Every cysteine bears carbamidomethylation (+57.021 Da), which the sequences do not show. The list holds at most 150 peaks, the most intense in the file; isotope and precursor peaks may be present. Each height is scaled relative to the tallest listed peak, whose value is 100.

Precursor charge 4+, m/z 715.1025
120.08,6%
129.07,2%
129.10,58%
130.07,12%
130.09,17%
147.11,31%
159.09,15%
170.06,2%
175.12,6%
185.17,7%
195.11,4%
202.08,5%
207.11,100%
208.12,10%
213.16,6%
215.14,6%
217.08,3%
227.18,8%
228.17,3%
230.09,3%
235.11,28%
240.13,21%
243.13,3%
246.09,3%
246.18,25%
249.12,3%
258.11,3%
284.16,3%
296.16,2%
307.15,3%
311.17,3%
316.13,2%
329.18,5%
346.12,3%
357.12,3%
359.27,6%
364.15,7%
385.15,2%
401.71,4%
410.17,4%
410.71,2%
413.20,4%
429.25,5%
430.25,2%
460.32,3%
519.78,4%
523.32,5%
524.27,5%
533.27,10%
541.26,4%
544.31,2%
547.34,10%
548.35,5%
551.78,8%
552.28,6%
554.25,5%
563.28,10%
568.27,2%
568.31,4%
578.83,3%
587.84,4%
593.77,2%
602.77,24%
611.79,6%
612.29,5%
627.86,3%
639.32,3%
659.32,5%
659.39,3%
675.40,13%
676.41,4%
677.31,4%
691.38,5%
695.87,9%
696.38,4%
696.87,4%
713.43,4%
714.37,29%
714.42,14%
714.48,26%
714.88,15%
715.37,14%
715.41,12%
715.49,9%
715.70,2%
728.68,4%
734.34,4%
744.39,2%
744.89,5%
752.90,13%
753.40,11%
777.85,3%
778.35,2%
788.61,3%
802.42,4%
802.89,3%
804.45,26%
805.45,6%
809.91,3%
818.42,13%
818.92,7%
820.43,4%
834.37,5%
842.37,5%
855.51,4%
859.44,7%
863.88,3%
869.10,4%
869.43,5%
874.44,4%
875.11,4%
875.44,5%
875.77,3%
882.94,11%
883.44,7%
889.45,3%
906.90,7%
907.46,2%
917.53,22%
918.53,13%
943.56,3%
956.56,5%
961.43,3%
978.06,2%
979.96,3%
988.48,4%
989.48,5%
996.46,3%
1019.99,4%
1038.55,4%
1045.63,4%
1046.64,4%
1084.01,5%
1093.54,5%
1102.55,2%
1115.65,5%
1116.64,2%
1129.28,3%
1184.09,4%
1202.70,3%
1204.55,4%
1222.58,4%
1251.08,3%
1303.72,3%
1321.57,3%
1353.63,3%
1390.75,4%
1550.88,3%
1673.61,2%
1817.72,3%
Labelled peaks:
y1	147.11
y2	246.18
y3	359.27
y4	460.32
y5	547.34
y6	675.40
y7	804.45
y8	917.53
y9	1045.63
y9++	523.32
y10++	587.84
y11	1303.72
y12	1390.75
y12++	695.87
y13++	752.90
y14++	818.42
y15++	882.94
y18++	1084.01
y22+++	875.11
b2	235.11
b3	364.15
b5	563.28
b6	691.38
b7	820.43
b7++	410.71
b8	907.46
b9	1093.54
b10	1222.58
b10++	611.79
b11	1353.63
b11++	677.31
b12++	734.34
b13++	777.85
b14++	842.37
b15++	906.90
y1-H2O	129.10
y1-NH3	130.09
y2-H2O	228.17
y10-H2O++	578.83
y13-NH3++	744.39
y14-NH3++	809.91
y15-NH3++	874.44
b7-H2O	802.42
b7-H2O++	401.71
b8-H2O	889.45
b10-H2O	1204.55
a2	207.11
IV-CO internal	185.17
NS internal	202.08
IV internal	213.16
TI internal	215.14
ES internal	217.08
LE internal	243.13
MN internal	246.09
EQ internal	258.11
EKA-H2O internal	311.17
WE internal	316.13
EKA internal	329.18
SEE internal	346.12
immonium F	120.08
immonium W	159.09
a2 M+1	208.12
y5 M+1	548.35
b10++ M+1	612.29
y6 M+1	676.41
y12++ M+1	696.38
y13++ M+1	753.40
b13++ M+1	778.35
y7 M+1	805.45
y14++ M+1	818.92
y22+++ M+1	875.44
y22+++ M+2	875.77
y15++ M+1	883.44
y8 M+1	918.53
y9 M+1	1046.64
Matches:
1. SFEKAKESWEMNSEEKLEQSTIVK	0.99
Elemental formula: C124H197N31O44S | Monoisotopic mass: 2856.3851 Da | Mass error: -1.5 ppm | Bond coverage: 21 of 23 | From protein: Peptidyl-prolyl cis-trans isomerase FKBP4 (FKBP4, Q02790) | Position in protein: 251-274 | Protein's organism: Homo sapiens | Neutral mass: 2856.381 Da

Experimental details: The analysed material came from Homo sapiens. Sample conditions: clinical group: histologically normal; time: fetal; material: ovary; extract: basic reversed-phase peptide fractionation; method: basic reversed-phase fractionation, LTQ Orbitrap Elite; fraction: 03. The digestion used trypsin. The experiment used HCD for fragmentation.